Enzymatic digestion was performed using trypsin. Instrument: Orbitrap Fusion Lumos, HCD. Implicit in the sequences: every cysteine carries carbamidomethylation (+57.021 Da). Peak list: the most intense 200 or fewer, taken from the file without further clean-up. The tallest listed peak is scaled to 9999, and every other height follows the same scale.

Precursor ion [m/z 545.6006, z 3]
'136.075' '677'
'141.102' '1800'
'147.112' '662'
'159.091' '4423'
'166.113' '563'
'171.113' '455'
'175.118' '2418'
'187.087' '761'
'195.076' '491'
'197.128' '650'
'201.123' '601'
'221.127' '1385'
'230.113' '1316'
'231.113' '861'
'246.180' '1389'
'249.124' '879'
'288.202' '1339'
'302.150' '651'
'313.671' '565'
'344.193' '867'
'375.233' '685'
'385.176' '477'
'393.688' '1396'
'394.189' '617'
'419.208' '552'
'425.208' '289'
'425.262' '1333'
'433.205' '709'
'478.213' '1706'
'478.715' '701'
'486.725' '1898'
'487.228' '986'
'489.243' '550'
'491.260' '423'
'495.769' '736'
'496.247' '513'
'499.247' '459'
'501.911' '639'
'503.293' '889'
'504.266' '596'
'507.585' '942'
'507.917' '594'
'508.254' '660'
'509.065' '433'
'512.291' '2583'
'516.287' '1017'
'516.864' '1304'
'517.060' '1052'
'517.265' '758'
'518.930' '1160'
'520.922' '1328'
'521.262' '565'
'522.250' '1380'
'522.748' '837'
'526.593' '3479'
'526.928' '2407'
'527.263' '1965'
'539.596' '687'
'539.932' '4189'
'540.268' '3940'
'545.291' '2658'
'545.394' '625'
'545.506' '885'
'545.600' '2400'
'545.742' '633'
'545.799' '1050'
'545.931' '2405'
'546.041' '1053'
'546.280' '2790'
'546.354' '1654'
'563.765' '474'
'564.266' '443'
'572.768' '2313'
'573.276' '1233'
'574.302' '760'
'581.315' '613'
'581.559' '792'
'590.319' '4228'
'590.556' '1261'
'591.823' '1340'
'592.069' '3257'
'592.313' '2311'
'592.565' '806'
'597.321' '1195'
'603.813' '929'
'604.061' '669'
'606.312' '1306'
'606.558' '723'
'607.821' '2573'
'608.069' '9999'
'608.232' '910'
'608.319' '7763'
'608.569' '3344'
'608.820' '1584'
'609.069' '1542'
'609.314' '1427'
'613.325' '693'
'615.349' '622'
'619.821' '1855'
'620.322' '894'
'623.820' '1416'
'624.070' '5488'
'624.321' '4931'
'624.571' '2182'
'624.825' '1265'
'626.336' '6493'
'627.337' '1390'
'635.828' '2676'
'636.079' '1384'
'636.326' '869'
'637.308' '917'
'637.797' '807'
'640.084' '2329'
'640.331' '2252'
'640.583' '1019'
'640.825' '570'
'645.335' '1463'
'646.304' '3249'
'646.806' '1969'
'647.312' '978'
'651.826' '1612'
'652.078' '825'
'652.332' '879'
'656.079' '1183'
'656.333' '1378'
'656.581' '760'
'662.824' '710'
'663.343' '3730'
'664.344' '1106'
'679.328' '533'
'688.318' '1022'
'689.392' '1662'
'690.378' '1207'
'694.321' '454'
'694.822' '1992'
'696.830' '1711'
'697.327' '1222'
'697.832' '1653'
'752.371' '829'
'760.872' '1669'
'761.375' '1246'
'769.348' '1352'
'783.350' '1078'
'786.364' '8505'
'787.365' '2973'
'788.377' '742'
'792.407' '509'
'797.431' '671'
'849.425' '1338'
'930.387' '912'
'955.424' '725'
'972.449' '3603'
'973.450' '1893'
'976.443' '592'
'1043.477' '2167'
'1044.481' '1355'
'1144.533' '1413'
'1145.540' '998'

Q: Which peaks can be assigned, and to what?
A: 175.118 y1, 288.202 y2, 425.262 y3, 512.291 y4, 626.336 y5, 313.671 y5²⁺, 786.364 y6, 393.688 y6²⁺, 972.449 y7, 486.725 y7²⁺, 1043.477 y8, 522.250 y8²⁺, 1144.533 y9, 572.768 y9²⁺, 646.304 y10²⁺, 696.830 y11²⁺, 344.193 b2, 491.260 b3, 592.313 b4, 663.343 b5, 849.425 b6, 425.208 b6²⁺, 608.319 y5-H2O, 769.348 y6-NH3, 385.176 y6-NH3²⁺, 955.424 y7-NH3, 478.213 y7-NH3²⁺, 563.765 y9-H2O²⁺, 637.308 y10-H2O²⁺, 637.797 y10-NH3²⁺, 688.318 y11-NH3²⁺, 574.302 b4-H2O, 645.335 b5-H2O, 539.596 precursor-H2O³⁺, 539.932 precursor-NH3³⁺, 545.600 precursor³⁺, 221.127 TF-CO internal, 231.113 TF-H2O internal, 249.124 TF internal, 159.091 imm W, 394.189 y6²⁺+i, 478.715 y7-NH3²⁺+i, 487.228 y7²⁺+i, 522.748 y8²⁺+i, 540.268 precursor-NH3³⁺+i, 545.931 precursor³⁺+i, 564.266 y9-H2O²⁺+i, 627.337 y5+i, 646.806 y10²⁺+i, 647.312 y10²⁺+2i, 664.344 b5+i, 697.327 y11²⁺+i, 697.832 y11²⁺+2i, 787.365 y6+i, 973.450 y7+i, 1044.481 y8+i, 1145.540 y9+i

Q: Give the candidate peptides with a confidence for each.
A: K[GG]TFTAWCNSHLR
Match confidence: 99%

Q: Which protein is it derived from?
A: Alpha-actinin-1 (Actn1, Q7TPR4), residues 35 to 46 (not unique: other genes encoding it, 3).

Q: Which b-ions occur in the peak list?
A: b2, b3, b4, b5 and b6.

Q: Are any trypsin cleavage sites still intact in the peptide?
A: No, none.

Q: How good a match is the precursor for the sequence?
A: Error in ppm: +1.0 (calculated m/z 545.6001).